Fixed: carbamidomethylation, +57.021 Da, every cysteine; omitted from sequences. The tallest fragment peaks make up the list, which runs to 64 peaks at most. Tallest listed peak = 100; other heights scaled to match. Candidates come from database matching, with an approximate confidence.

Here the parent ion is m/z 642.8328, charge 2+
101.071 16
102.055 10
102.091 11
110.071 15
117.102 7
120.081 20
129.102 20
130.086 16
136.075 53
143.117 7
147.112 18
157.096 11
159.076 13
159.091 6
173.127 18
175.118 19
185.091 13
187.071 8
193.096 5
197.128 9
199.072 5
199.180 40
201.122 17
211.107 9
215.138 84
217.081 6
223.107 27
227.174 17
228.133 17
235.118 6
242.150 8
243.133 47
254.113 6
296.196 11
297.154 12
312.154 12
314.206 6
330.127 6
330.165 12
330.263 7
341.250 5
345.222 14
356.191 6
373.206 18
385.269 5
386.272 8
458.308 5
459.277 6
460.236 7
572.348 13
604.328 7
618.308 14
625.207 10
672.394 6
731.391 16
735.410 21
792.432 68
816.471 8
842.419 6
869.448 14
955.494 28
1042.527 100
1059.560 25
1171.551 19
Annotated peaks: 102.055 [imm(E)], 136.075 [imm(Y)], 175.118 [y1], 199.072 [int. ES-H2O], 215.138 [a2], 217.081 [int. ES], 228.133 [int. NI], 243.133 [b2], 312.154 [b3-H2O], 330.165 [b3], 345.222 [y3], 458.308 [y4], 572.348 [y5], 735.410 [y6], 792.432 [y7], 955.494 [y8], 1042.527 [y9]
Peptide call: IESYGYNIGLR (confidence 99%)
Modifications: none
Elemental formula: C58H89N15O18
Precursor mass error: +0.0 ppm
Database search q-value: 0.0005
Protein match: Trs33 protein (DASC09_057010, A0AAV5QVB3)
Measured neutral mass: 1283.651 Da
Residues whose order the peaks leave open: I1-E2, G9-L10

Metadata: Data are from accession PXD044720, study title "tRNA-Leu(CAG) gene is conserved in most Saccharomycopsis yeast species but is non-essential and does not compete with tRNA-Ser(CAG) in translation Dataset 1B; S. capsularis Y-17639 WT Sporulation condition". Taxon: Saccharomycopsis capsularis. Sample details: strain: Y-17639; genotype: wild type; material: cells; medium: YM agar; time: 24 days; condition: sporulation. Digestion enzyme: trypsin. Recorded on Q Exactive. Fragments with a clear isotope pattern were recalculated as singly charged ions.